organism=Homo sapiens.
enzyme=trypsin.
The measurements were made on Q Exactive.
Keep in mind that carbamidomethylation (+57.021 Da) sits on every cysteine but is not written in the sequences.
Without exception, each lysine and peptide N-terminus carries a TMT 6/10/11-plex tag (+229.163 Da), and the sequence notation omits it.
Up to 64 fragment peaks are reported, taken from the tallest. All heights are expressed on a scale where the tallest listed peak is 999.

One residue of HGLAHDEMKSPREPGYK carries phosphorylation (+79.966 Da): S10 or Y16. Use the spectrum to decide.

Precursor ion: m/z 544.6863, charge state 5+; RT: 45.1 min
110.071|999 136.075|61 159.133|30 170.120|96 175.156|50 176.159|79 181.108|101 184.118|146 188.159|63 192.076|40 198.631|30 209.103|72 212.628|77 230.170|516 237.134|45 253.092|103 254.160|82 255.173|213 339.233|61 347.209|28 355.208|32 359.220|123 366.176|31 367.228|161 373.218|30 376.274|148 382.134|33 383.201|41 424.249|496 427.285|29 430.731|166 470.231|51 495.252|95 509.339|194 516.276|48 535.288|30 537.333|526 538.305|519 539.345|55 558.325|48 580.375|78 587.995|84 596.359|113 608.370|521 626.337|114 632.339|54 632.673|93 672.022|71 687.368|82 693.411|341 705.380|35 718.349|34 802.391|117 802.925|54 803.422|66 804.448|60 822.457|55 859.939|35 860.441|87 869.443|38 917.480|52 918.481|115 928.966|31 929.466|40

It is S10, and not Y16, that fits y7(2+) at 538.305, y3 at 596.359 and y4 at 693.411. HGLAHDEMKS[+79.9663]PREPGYK, modified at S10.

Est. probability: 99%
Explained peaks: 110.071: imm. H, 537.333: b3, 608.370: b4, 538.305: y7(2+), 230.170: whole tag, 424.249: b2, 693.411: y4, 509.339: a3, 430.731: b6(2+), 367.228: b1, 376.274: y1, 184.118: b1(2+), 596.359: y3, 253.092: internal HD, 181.108: internal AH-28, 495.252: b7(2+), 254.160: internal PR, 580.375: a4, 212.628: b2(2+), 209.103: internal AH, 339.233: a1, 136.075: imm. Y, 804.448: y5-18, 822.457: y5, 383.201: internal PRE, 382.134: internal HDE, 373.218: b5(2+), 347.209: y4(2+)